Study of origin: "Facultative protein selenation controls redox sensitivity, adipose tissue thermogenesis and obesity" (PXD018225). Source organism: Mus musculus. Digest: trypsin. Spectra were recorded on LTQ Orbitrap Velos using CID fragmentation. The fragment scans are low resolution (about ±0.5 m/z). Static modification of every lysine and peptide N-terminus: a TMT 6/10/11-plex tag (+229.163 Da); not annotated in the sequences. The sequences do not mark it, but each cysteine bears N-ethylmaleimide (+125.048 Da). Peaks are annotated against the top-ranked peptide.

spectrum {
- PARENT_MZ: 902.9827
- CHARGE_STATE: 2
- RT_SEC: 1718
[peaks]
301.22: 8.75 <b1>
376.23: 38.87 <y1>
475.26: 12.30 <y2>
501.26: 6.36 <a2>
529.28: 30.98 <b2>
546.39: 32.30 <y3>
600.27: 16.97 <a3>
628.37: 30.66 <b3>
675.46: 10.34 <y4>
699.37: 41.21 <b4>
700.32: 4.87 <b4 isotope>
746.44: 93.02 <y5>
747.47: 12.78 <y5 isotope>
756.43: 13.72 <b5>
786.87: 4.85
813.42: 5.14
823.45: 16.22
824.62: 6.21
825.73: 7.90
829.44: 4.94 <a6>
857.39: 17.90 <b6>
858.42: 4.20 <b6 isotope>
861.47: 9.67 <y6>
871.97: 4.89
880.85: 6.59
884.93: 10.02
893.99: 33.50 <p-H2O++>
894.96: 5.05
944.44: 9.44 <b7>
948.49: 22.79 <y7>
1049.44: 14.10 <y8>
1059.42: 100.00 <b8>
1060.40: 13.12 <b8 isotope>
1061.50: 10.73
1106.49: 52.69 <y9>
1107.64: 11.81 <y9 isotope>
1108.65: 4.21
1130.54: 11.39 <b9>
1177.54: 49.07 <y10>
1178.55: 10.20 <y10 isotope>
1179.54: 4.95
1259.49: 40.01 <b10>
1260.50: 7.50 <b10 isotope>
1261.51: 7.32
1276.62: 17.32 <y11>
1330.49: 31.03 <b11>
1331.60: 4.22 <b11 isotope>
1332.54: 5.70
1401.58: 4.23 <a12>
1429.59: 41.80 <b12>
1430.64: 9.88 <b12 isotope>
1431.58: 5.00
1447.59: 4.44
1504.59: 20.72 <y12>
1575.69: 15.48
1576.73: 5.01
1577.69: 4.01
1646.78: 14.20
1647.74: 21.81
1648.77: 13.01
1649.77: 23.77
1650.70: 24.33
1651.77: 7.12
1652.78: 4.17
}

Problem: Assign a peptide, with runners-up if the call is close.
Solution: ACVAGTSDAEAVK - very high